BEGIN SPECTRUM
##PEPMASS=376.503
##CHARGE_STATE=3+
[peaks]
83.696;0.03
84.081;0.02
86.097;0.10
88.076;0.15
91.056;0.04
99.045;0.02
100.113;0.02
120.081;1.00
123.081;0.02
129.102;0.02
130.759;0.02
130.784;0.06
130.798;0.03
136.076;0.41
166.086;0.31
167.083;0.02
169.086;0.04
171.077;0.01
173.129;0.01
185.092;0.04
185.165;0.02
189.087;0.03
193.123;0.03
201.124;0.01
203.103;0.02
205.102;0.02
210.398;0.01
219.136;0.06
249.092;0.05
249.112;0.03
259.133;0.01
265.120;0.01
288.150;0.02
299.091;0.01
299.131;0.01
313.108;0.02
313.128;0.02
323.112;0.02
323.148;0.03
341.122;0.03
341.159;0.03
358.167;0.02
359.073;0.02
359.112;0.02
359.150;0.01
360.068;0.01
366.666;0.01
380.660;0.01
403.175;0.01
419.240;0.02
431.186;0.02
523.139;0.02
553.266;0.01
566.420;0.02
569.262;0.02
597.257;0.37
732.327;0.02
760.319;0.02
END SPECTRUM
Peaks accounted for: {"y1 +F": 166.086, "b2 +MR": 288.150, "b3 +D": 403.175, "b5 +GH": 597.257, "b5^2": 299.131, "b6 +Y": 760.319, "b6^2": 380.660, "b7^2 +T": 431.186, "a5": 569.262, "a6": 732.327, "internal TT-18": 185.092, "internal TT": 203.103, "internal YT": 265.120, "imm(F)": 120.081, "imm(Y)": 136.076}
Call: MRDGHYTTF - 99%
Modified residues: none | Monoisotopic mass: 1126.4866 Da | Explained intensity: 66% | Backbone bonds with an ion: 6 of 8 | Taxon: Homo sapiens | Residues the ladder does not order: M1-R2, G4-H5

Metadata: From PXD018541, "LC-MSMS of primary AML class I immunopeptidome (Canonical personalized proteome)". The sample was obtained from Homo sapiens. Sample details: material: leukemic blasts; clinical group: acute myeloid leukemia; extract: MHC class I peptides. The samples were not digested with a protease. The instrument in this experiment was Q Exactive HF.